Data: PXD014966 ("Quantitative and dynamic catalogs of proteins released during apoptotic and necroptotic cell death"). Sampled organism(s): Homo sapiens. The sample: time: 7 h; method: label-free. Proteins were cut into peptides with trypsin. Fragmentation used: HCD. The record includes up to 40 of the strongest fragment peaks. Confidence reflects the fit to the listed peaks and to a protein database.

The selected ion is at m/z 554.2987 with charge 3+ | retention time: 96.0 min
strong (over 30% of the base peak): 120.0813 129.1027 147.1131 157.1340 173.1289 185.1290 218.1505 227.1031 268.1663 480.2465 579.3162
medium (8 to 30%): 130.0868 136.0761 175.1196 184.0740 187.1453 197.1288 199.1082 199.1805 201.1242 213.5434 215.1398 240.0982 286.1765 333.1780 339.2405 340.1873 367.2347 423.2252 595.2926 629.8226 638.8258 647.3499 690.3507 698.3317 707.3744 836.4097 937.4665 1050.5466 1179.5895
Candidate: ALTVPELTQ[Deamidated]QVFDAK, almost certain, 98%
Formula: C75H121N17O25; Theoretical neutral mass: 1659.8720 Da; Explained intensity: 82%; Bonds covered: 13 of 14; Stretches of unproven order: A1-L2
Ion assignments: 120.0813 immonium F, 129.1027 y1-H2O, 130.0868 y1-NH3, 147.1131 y1, 157.1340 a2, 185.1290 b2, 187.1453 int(LT-CO), 197.1288 int(VP), 199.1082 int(PE-CO), 201.1242 y2-NH3, 215.1398 int(LT), 218.1505 y2, 227.1031 int(PE), 268.1663 b3-H2O, 286.1765 b3, 333.1780 y3, 340.1873 int(PEL), 367.2347 b4-H2O, 480.2465 y4, 579.3162 y5, 629.8226 y11-H2O²⁺, 638.8258 y11²⁺, 690.3507 y6-NH3, 707.3744 y6, 836.4097 y7, 937.4665 y8, 1050.5466 y9, 1179.5895 y10